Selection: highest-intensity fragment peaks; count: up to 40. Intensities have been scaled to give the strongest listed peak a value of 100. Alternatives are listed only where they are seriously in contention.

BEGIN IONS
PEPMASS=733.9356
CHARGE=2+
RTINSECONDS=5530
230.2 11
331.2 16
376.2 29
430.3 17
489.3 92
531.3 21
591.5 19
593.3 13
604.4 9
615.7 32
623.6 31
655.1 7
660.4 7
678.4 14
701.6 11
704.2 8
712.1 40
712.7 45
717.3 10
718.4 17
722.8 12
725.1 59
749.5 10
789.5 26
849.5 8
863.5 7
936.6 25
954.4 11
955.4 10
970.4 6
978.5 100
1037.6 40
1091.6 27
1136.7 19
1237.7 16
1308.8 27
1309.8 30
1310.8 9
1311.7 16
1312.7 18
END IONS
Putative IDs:
  (tmt)-TVTFANDLK(tmt) - 0.99
Mods: a TMT 6/10/11-plex tag on the N-terminus and a TMT 6/10/11-plex tag on K9
Molecular formula: C61[13C]8H113N13[15N]2O19
Precursor mass error: +1.4 ppm
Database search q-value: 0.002
Source protein: Inhibitor of nuclear factor kappa-B kinase-interacting protein (IKBIP, Q70UQ0)
Residues: 273-281
Taxon: Homo sapiens
Observed mass: 1465.857 Da
Annotated peaks: b7 = 978.5, y2 = 489.3, parent-H2O^2+ = 725.1, y7 = 1037.6, y1 = 376.2, b8 = 1091.6, y5 = 789.5, y6 = 936.6, b3 = 531.3, y8 = 1136.7, b2 = 430.3, y4 = 718.4, b1 = 331.2, b4 = 678.4, b5 = 749.5, y3 = 604.4, b6 = 863.5, b4-H2O = 660.4

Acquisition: Sample from Homo sapiens. Experimental condition: run type: fraction series; strain: Jurkat; material: cells; health: T-cell acute lymphoblastic leukemia cell line; time: 4 hours; tmt channels: vehicle (DMSO) x3, ALV1 1 µM, ALV2 1 µM; fraction: 9. Digestion enzyme: trypsin. Note that the data were acquired on Orbitrap Fusion Lumos with CID fragmentation. MS2 resolution: low (0.5 m/z tolerance).